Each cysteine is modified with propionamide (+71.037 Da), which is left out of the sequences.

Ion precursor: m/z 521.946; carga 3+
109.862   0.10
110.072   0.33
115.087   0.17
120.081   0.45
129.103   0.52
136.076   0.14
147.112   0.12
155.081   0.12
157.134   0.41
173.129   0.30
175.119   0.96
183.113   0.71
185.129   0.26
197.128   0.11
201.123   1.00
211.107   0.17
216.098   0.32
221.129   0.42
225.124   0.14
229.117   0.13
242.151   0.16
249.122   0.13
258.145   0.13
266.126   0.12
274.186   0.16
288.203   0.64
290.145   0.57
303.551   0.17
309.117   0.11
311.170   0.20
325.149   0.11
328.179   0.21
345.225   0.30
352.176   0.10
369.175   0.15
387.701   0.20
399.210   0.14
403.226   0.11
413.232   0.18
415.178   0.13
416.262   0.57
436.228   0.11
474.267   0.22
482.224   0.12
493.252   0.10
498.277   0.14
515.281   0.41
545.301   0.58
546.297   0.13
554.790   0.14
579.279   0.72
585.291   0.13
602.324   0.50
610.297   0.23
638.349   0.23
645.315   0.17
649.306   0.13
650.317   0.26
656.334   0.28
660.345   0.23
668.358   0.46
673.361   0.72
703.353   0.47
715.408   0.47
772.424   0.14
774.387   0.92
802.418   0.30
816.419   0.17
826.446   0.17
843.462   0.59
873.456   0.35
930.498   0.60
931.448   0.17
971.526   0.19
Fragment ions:
175.12 → y1 +R
274.19 → y2 +V
345.23 → y3 +A
416.26 → y4 +A
545.30 → y5 +E
673.36 → y6 +Q
772.42 → y7 +V
843.46 → y8 +A
971.53 → y9 +Q
554.79 → y10^2 +H
668.36 → y13^2 +GGI
229.12 → b2 +EV
610.30 → b12^2
656.33 → y6-NH3
328.18 → y6-H2O^2
826.45 → y8-NH3
413.23 → y8-H2O^2
602.32 → y11-H2O^2
211.11 → b2-H2O
325.15 → b4-H2O
703.35 → b7-H2O
352.18 → b7-H2O^2
774.39 → b8-H2O
387.70 → b8-H2O^2
873.46 → b9-H2O
201.12 → a2
258.15 → a3
242.15 → int(AAV)
436.23 → int(GIHQ)
110.07 → H immonium
Interpretation: EVGGIHQAVQEAAVR (0.99)
Molecular formula: C66H110N22O22
Monoisotopic mass: 1562.8165 Da
Backbone bonds with an ion: 11 of 14
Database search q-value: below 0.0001
Source protein: Phenylalanine--tRNA ligase, mitochondrial (FARS2, Q08D87)
Location: 424-438

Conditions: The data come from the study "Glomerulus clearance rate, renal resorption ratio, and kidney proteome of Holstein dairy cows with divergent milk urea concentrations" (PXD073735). Organism of origin: Bos taurus. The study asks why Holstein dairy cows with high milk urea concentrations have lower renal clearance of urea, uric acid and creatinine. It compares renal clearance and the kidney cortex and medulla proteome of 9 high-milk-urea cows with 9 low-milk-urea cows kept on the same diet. Recorded for this sample: strain: German Holstein; material: kidney cortex and medulla; medium: total mixed ration, 15% crude protein. Peptides were produced with trypsin as the protease. Acquisition was done on Q Exactive HF.